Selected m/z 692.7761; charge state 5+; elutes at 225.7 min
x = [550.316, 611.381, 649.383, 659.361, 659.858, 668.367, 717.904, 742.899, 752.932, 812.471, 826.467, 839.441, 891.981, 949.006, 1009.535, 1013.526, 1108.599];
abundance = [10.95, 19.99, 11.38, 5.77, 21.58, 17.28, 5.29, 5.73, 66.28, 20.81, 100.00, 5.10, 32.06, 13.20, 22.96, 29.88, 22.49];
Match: LIDRPIRPLFPEGFMNEVQVVC[Carbamidomethyl]TVVSTSKK
Match probability: 0.90
Alternatives: n/a
PTMs: carbamidomethylation on C22
Formula: C155H255N41O44S2
Calculated mass: 3458.8418 Da
Precursor error: +0.7 ppm
Explained intensity: 94%
Backbone bonds with an ion: 11 of 29
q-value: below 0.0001
Protein: Polyribonucleotide nucleotidyltransferase (pnp, Q88DW0)
Peak labels:
y5	550.32
y6	649.38
y9	1009.54
y10	1108.60
y12(2+)	668.37
y13(2+)	717.90
y15(2+)	839.44
b10(2+)	611.38
b13(2+)	752.93
b14(2+)	826.47
b15(2+)	891.98
b16(2+)	949.01
b17(2+)	1013.53
y12-H2O(2+)	659.36
y12-NH3(2+)	659.86

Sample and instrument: This one is from Pseudomonas putida KT2440. Recorded for this sample: strain: PaW85 (KT2440 isogenic); material: whole cells; genotype: rluA deletion; medium: M9 glucose + casamino acids; time: mid-log phase. Protease for the digest: trypsin. Source instrument: LTQ Orbitrap XL.